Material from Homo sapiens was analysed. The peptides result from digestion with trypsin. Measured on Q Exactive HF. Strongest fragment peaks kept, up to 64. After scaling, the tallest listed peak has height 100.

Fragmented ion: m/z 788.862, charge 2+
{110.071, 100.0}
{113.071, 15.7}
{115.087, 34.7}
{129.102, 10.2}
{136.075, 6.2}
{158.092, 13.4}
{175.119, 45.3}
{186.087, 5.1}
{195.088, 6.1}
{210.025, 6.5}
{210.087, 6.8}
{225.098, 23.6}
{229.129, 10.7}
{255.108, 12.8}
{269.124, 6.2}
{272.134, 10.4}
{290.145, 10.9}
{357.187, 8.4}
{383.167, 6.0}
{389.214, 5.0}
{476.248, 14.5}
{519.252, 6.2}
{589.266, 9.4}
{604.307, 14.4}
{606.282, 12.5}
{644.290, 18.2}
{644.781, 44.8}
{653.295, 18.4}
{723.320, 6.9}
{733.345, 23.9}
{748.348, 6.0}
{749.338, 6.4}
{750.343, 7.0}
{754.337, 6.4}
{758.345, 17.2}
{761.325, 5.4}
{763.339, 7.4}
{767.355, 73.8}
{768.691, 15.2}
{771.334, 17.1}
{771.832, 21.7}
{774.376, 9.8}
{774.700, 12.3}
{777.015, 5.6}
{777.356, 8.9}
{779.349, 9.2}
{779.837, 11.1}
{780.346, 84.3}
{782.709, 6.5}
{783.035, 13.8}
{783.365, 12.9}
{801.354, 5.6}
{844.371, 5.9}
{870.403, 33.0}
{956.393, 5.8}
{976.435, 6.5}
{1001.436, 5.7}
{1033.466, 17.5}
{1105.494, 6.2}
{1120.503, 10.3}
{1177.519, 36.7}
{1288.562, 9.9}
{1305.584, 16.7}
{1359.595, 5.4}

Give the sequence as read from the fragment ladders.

At charge 2+, a precursor m/z of 788.862 gives a neutral mass of 1575.709 Da.

The y series goes from the C-terminus, and its starting value is water plus a proton (19.018):
y1 175.119: +156.101 = R
y2 290.145: +115.026 = D
y3 389.214: +99.069 = V
y4 476.248: +87.034 = S
y5 604.307: +128.059 = Q
y6 733.345: +129.038 = E
y7 870.403: +137.058 = H
y8 1033.466: +163.063 = Y
y9 1120.503: +87.037 = S
y10 1177.519: +57.016 = G
y11 1305.584: +128.065 = Q
Taking the last y ion from MH+ leaves 271.13 = a mass that would fit D + R

b series, N-terminal residue first, counted from a proton (1.007):
b ion 272.134: +271.127 = a mass that would fit D + R
b ion 844.371: +572.237 = an unresolved gap

Partial sequence: [gap 271.127]QGSYHEQSVDR.

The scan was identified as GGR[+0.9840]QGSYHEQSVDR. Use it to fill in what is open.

271.127 Da is GGR[+0.9840], whose residues add up to 271.128.
Calculated mass 1575.703 Da; observed 1575.709 Da.

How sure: good, 90%
Fragment annotation: 175.119 = y1 +R, 290.145 = y2 +D, 389.214 = y3 +V, 476.248 = y4 +S, 604.307 = y5 +Q, 733.345 = y6 +E, 870.403 = y7 +H, 1033.466 = y8 +Y, 1120.503 = y9 +S, 1177.519 = y10 +G, 589.266 = y10²⁺, 1305.584 = y11 +Q, 653.295 = y11²⁺, 272.134 = b3 +GGR[+0.9840], 844.371 = b8, 644.290 = b12²⁺, 158.092 = y1-NH3, 1288.562 = y11-NH3, 644.781 = y11-NH3²⁺, 723.320 = y12-NH3²⁺, 255.108 = b3-NH3, 383.167 = b4-NH3, 956.393 = b9-NH3, 780.346 = precursor-NH3²⁺, 186.087 = QG internal, 110.071 = Imm-H, 136.075 = Imm-Y